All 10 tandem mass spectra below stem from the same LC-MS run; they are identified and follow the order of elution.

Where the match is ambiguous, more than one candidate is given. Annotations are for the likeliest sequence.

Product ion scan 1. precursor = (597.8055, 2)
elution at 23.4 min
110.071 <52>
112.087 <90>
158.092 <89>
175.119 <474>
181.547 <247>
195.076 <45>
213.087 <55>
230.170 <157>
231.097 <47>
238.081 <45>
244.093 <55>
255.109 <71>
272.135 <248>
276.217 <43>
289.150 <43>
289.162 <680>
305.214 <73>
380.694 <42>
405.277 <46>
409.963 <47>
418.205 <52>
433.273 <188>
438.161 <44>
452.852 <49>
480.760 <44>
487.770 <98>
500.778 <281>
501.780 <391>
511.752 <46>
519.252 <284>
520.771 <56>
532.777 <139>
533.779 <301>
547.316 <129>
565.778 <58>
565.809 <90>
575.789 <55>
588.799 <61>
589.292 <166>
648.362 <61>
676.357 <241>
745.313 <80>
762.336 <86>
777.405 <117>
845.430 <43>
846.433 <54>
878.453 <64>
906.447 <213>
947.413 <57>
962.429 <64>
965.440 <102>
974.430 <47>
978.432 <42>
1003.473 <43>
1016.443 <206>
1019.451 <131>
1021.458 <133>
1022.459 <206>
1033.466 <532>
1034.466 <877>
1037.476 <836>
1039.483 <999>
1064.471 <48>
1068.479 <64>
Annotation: [(175.12, "y1 +R"), (289.16, "y2 +N"), (418.21, "y3 +E"), (519.25, "y4 +T"), (762.34, "y6 +NE"), (433.27, "b1 +(+304.21)-Q"), (547.32, "b2 +N"), (676.36, "b3 +E"), (777.41, "b4 +T"), (906.45, "b5 +E"), (158.09, "y1-NH3"), (272.14, "y2-NH3"), (745.31, "y6-NH3"), (1003.47, "b6-NH3"), (405.28, "a1"), (648.36, "a3"), (878.45, "a5"), (588.80, "parent-H2O++"), (589.29, "parent-NH3++"), (112.09, "imm. R-NH3"), (305.21, "whole tag")]
Peptide matches: {"(+304.21)-QNETENR": "99%"}
Protein: Inositol 1,4,5-trisphosphate-gated calcium channel ITPR1 (Itpr1, P11881) | Order not fixed by the main ion series: none

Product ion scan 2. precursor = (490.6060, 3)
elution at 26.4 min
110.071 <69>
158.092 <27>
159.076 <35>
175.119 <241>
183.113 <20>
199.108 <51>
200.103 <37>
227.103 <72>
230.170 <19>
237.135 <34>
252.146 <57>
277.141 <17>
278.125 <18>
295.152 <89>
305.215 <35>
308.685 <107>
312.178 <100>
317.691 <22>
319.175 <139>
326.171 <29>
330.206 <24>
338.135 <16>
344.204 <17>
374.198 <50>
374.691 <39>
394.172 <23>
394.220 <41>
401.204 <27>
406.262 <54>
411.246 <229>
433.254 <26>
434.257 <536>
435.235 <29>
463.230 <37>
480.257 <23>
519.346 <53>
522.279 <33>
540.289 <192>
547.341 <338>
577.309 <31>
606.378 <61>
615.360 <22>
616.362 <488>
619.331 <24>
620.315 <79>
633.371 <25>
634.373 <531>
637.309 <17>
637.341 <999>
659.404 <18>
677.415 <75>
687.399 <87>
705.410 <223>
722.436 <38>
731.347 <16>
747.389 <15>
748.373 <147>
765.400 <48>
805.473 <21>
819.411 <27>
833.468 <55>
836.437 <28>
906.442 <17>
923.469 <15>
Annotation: [(175.12, "y1 +R"), (312.18, "y2 +H"), (411.25, "y3 +V"), (540.29, "y4 +E"), (637.34, "y5 +P"), (319.18, "y5++"), (765.40, "y6 +Q"), (836.44, "y7 +A"), (923.47, "y8 +S"), (434.26, "b1 +(+304.21)-E"), (547.34, "b2 +L"), (634.37, "b3 +S"), (705.41, "b4 +A"), (833.47, "b5 +Q"), (158.09, "y1-NH3"), (295.15, "y2-NH3"), (394.22, "y3-NH3"), (522.28, "y4-H2O"), (619.33, "y5-H2O"), (620.32, "y5-NH3"), (747.39, "y6-H2O"), (748.37, "y6-NH3"), (374.20, "y6-H2O++"), (374.69, "y6-NH3++"), (819.41, "y7-NH3"), (906.44, "y8-NH3"), (616.36, "b3-H2O"), (687.40, "b4-H2O"), (406.26, "a1"), (519.35, "a2"), (606.38, "a3"), (677.42, "a4"), (805.47, "a5"), (159.08, "int(SA)"), (199.11, "int(PE-CO)"), (200.10, "int(AQ)"), (227.10, "int(PE)"), (237.14, "int(VH)"), (326.17, "int(PEV)"), (463.23, "int(PEVH)"), (110.07, "imm. H"), (305.22, "whole tag")]
Peptide matches: {"(+304.21)-ELSAQPEVHR": "99%"}
Protein: Phosphatidylinositol-3-phosphatase SAC1 (Sacm1l, Q9EP69) | Order not fixed by the main ion series: none

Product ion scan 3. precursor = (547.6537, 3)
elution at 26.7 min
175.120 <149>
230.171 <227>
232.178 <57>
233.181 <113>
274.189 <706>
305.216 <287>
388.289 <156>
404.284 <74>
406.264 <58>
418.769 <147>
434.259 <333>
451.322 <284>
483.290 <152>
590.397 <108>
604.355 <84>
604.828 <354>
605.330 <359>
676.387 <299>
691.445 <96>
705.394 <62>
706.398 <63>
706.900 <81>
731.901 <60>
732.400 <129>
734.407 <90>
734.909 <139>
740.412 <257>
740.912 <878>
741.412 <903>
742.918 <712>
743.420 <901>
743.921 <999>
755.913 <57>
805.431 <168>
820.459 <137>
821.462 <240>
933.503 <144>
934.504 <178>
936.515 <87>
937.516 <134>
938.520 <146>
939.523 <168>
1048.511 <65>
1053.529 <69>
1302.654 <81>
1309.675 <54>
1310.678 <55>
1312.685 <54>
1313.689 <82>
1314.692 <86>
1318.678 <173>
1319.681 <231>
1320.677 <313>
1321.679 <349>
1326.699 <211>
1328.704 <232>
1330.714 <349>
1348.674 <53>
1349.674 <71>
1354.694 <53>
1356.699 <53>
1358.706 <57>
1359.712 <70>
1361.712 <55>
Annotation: [(451.32, "y1 +K(+304.21)"), (418.77, "y4++ +QTR"), (483.29, "y5++ +E"), (604.36, "y7++ +LE"), (434.26, "b1 +(+304.21)-E"), (676.39, "b3 +LE"), (805.43, "b4 +E"), (590.40, "y2-NH3"), (691.45, "y3-NH3"), (406.26, "a1"), (305.22, "whole tag")]
Peptide matches: {"(+304.21)-ELEEQTRK(+304.21)": "90%"}
Protein: Radixin (Rdx, P26043) | Order not fixed by the main ion series: L2-E3, Q5-R7

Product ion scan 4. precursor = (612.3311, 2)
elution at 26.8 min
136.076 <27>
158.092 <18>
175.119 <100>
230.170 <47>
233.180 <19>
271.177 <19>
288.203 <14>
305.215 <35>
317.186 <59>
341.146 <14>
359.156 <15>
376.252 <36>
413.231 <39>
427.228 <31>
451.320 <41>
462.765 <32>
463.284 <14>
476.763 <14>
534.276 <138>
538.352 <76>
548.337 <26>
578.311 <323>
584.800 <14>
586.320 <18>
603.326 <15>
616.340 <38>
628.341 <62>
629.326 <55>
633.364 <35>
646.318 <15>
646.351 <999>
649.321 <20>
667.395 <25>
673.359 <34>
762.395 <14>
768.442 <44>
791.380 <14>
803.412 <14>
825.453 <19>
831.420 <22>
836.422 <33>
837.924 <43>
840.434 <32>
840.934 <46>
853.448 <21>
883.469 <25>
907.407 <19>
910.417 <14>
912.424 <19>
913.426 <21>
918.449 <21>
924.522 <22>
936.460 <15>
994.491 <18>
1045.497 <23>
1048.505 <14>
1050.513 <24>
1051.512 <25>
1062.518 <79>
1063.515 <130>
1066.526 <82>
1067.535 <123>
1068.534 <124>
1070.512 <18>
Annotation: [(175.12, "y1 +R"), (288.20, "y2 +L"), (646.35, "y6"), (376.25, "b1 +(+304.21)-A"), (463.28, "b2 +S"), (578.31, "b3 +D"), (762.40, "b5 +PS"), (936.46, "b7 +SS"), (158.09, "y1-NH3"), (271.18, "y2-NH3"), (628.34, "y6-H2O"), (629.33, "y6-NH3"), (831.42, "b6-H2O"), (918.45, "b7-H2O"), (603.33, "parent-H2O++"), (359.16, "int(PSSS)"), (305.22, "whole tag")]
Peptide matches: {"(+304.21)-ASDPSSSLR": "99%"}
Protein: RalBP1-associated Eps domain-containing protein 1 (Reps1, O54916) | Order not fixed by the main ion series: P4-S5
Probable co-eluting peptide: (+304.21)-RGDGYVDTESK(+304.21) [z=3] - y1 451.32, y2 538.35, b3 633.36, y3 667.40, y4 768.44, b5 853.45, y5 883.47

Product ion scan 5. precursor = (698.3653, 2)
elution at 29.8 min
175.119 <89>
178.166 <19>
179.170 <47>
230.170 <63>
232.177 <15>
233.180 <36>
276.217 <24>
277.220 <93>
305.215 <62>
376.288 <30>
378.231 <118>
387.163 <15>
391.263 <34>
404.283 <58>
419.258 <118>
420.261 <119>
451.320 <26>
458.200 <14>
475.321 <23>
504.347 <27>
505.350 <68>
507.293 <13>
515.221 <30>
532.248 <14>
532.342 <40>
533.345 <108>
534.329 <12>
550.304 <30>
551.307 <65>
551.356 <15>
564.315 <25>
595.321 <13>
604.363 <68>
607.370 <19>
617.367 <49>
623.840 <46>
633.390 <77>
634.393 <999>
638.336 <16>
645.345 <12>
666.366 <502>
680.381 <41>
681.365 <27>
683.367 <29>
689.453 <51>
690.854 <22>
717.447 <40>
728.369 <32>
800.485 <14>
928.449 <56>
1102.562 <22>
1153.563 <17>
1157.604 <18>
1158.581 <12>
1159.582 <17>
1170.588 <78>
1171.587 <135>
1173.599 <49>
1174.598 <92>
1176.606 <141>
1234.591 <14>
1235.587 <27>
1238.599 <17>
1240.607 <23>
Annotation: [(175.12, "y1 +R"), (532.25, "y4 +QND"), (404.28, "b1 +(+304.21)-V"), (475.32, "b2 +A"), (604.36, "b3 +E"), (717.45, "b4 +I"), (387.16, "y3-NH3"), (515.22, "y4-NH3"), (728.37, "y6-CH4SO"), (928.45, "y8-CH4SO"), (800.49, "b5-CH4SO"), (376.29, "a1"), (689.45, "a4"), (666.37, "parent-CH4SO++"), (305.22, "whole tag")]
Peptide matches: {"(+304.21)-VAEIM(+15.99)QNDR": "90%"}
Protein: Protein phosphatase 1L (Ppm1l, Q8BHN0) | Order not fixed by the main ion series: Q6-D8

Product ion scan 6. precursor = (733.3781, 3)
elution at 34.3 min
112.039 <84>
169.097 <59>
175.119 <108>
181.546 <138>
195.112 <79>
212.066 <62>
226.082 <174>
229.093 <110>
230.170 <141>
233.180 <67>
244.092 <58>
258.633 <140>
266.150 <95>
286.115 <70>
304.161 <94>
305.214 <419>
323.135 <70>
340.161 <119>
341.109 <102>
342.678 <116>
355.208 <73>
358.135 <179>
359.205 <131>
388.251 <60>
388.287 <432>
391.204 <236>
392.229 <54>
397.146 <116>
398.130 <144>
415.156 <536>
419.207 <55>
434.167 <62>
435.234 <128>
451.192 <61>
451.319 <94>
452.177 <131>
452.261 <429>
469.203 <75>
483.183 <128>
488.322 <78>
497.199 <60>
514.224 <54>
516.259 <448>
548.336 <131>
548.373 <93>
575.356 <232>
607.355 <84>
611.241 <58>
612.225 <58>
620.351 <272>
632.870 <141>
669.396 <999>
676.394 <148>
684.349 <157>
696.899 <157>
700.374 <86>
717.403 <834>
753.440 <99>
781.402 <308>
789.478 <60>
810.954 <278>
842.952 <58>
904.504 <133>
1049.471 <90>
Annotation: [(175.12, "y1 +R"), (419.21, "y3 +PM(+15.99)"), (516.26, "y4 +P"), (258.63, "y4++"), (684.35, "y6 +PA"), (342.68, "y6++"), (781.40, "y7 +P"), (391.20, "y7++"), (607.36, "y8++ +K(+304.21)"), (842.95, "y12++"), (244.09, "b2 +(+42.01)-SN"), (358.14, "b3 +N"), (415.16, "b4 +G"), (514.22, "b5 +V"), (355.21, "y3-CH4SO"), (452.26, "y4-CH4SO"), (620.35, "y6-CH4SO"), (717.40, "y7-CH4SO"), (359.21, "y7-CH4SO++"), (575.36, "y8-CH4SO++"), (810.95, "y12-CH4SO++"), (226.08, "b2-H2O"), (341.11, "b3-NH3"), (397.15, "b4-H2O"), (398.13, "b4-NH3"), (497.20, "b5-NH3"), (611.24, "b6-H2O"), (612.23, "b6-NH3"), (266.15, "int(PPA)"), (286.12, "int(NNG)"), (676.39, "int(QDK(+304.21))"), (789.48, "int(IQDK(+304.21))"), (305.21, "whole tag")]
Peptide matches: {"(+42.01)-SNNGVDIQDK(+304.21)PPAPPM(+15.99)R": "99%"}
Protein: Serine/threonine-protein kinase PAK 1 (Pak1, O88643) | Order not fixed by the main ion series: S1-N2, D6-D9, P12-A13, P15-M16

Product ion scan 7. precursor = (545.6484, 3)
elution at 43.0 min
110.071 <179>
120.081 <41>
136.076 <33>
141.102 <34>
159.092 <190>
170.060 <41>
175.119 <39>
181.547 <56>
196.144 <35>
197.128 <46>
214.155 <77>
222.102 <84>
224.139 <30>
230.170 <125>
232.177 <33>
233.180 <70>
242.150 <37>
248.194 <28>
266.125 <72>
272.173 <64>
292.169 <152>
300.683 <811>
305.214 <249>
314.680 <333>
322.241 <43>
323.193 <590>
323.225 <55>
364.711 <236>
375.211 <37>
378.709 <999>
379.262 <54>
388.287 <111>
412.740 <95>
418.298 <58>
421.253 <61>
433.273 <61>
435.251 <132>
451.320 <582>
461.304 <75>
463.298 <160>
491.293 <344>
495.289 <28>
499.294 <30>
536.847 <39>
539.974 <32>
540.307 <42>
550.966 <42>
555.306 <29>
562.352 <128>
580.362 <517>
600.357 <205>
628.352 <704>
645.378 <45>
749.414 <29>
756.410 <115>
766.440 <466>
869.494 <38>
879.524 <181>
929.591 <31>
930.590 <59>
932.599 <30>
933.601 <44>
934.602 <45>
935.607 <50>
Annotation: [(451.32, "y1 +K(+304.21)"), (580.36, "y2 +E"), (766.44, "y3 +W"), (879.52, "y4 +L"), (491.29, "b1 +(+304.21)-W"), (628.35, "b2 +H"), (314.68, "b2++"), (756.41, "b3 +Q"), (378.71, "b3++"), (869.49, "b4 +L"), (435.25, "b4++"), (562.35, "y2-H2O"), (749.41, "y3-NH3"), (375.21, "y3-NH3++"), (495.29, "y5-H2O++"), (463.30, "a1"), (600.36, "a2"), (539.97, "parent-NH3+++"), (214.16, "int(QL-CO)"), (242.15, "int(QL)"), (266.13, "int(HQ)"), (110.07, "imm. H"), (159.09, "imm. W"), (305.21, "whole tag"), (540.31, "parent-NH3+++ isotope")]
Peptide matches: {"(+304.21)-WHQLWEK(+304.21)": "99%"}
Protein: Myotubularin-related protein 13 (Sbf2, E9PXF8) | Order not fixed by the main ion series: none

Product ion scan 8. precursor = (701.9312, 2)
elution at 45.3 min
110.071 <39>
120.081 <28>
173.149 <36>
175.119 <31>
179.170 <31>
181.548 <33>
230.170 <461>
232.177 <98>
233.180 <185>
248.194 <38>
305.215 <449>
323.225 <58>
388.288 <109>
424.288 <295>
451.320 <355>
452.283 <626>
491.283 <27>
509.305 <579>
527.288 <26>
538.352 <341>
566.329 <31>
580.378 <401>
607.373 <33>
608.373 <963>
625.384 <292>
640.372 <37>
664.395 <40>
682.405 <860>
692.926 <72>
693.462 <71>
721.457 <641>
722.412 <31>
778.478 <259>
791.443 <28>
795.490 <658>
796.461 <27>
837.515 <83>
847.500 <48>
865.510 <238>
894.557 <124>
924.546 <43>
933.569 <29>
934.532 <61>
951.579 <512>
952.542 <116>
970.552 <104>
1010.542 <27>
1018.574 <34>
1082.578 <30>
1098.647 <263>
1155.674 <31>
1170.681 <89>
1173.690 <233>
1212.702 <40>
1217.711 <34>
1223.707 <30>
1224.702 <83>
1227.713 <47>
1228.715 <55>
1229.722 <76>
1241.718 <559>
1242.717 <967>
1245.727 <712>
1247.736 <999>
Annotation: [(451.32, "y1 +K(+304.21)"), (538.35, "y2 +S"), (625.38, "y3 +S"), (682.41, "y4 +G"), (795.49, "y5 +L"), (894.56, "y6 +V"), (951.58, "y7 +G"), (452.28, "b1 +(+304.21)-F"), (509.31, "b2 +G"), (608.37, "b3 +V"), (721.46, "b4 +L"), (778.48, "b5 +G"), (865.51, "b6 +S"), (952.54, "b7 +S"), (607.37, "y3-H2O"), (664.40, "y4-H2O"), (933.57, "y7-H2O"), (847.50, "b6-H2O"), (934.53, "b7-H2O"), (424.29, "a1"), (580.38, "a3"), (693.46, "a4"), (837.52, "a6"), (924.55, "a7"), (692.93, "parent-H2O++"), (120.08, "imm. F"), (305.22, "whole tag")]
Peptide matches: {"(+304.21)-FGVLGSSK(+304.21)": "99%"}
Protein: 1-acyl-sn-glycerol-3-phosphate acyltransferase gamma (Agpat3, Q9D517) | Order not fixed by the main ion series: none

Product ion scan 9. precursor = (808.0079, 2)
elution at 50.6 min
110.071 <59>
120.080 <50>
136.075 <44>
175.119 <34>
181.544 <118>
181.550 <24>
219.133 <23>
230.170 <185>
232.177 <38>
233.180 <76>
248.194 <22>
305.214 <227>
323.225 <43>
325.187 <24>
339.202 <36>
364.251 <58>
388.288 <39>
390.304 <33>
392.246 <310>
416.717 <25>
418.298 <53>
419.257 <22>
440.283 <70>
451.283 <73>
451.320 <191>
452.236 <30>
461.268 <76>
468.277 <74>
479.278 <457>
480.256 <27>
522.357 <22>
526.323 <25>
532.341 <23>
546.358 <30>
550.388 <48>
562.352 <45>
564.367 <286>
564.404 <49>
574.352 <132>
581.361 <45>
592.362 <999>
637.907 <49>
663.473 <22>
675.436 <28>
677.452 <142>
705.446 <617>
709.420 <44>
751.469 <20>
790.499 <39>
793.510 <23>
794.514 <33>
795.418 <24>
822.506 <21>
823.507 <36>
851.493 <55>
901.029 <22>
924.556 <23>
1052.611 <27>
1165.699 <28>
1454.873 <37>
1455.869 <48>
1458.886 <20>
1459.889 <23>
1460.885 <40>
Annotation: [(451.32, "y1 +K(+304.21)"), (564.40, "y2 +L"), (793.51, "y4 +TQ"), (468.28, "b1 +(+304.21)-Y"), (581.36, "b2 +I"), (709.42, "b3 +Q"), (822.51, "b4 +L"), (675.44, "y3-NH3"), (440.28, "a1"), (794.51, "a4"), (136.08, "imm. Y"), (305.21, "whole tag")]
Peptide matches: {"(+304.21)-YIQLTQLK(+304.21)": "90%"}
Protein: Tetratricopeptide repeat protein 9B (Ttc9b, Q9D6E4) | Order not fixed by the main ion series: T5-Q6

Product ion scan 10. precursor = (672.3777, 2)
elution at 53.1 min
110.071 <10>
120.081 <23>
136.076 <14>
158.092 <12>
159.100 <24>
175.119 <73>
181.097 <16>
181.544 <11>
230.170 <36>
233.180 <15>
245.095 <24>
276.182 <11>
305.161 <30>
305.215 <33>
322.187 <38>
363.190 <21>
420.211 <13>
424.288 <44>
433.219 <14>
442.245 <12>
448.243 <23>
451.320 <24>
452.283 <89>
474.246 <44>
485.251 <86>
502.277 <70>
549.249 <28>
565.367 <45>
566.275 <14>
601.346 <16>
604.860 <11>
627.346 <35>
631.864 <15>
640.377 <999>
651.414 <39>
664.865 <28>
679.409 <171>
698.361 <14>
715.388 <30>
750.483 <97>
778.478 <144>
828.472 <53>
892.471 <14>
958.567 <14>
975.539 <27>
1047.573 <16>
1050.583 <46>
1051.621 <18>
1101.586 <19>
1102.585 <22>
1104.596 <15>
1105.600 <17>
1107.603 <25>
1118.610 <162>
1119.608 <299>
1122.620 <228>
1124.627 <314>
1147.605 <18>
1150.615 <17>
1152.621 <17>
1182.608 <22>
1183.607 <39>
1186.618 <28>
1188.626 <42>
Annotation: [(175.12, "y1 +R"), (322.19, "y2 +F"), (566.28, "y4 +PM(+15.99)"), (892.47, "y7 +LNV"), (452.28, "b1 +(+304.21)-F"), (565.37, "b2 +L"), (679.41, "b3 +N"), (778.48, "b4 +V"), (158.09, "y1-NH3"), (305.16, "y2-NH3"), (502.28, "y4-CH4SO"), (549.25, "y4-NH3"), (601.35, "y5-CH4SO"), (715.39, "y6-CH4SO"), (828.47, "y7-CH4SO"), (958.57, "b6-CH4SO"), (424.29, "a1"), (651.41, "a3"), (750.48, "a4"), (640.38, "parent-CH4SO++"), (120.08, "imm. F"), (305.22, "whole tag")]
Peptide matches: {"(+304.21)-FLNVPM(+15.99)FR": "99%"}
Protein: Exportin-1 (Xpo1, Q6P5F9) | Order not fixed by the main ion series: P5-M6

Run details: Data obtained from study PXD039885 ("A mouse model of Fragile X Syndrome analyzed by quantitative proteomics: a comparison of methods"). Source organism: Mus musculus. Conditions of this sample: material: cerebellum; tmt mix: wild type and Fmr1 knockout. Digestion was done with trypsin. Instrument: Orbitrap Eclipse (fragmentation by HCD).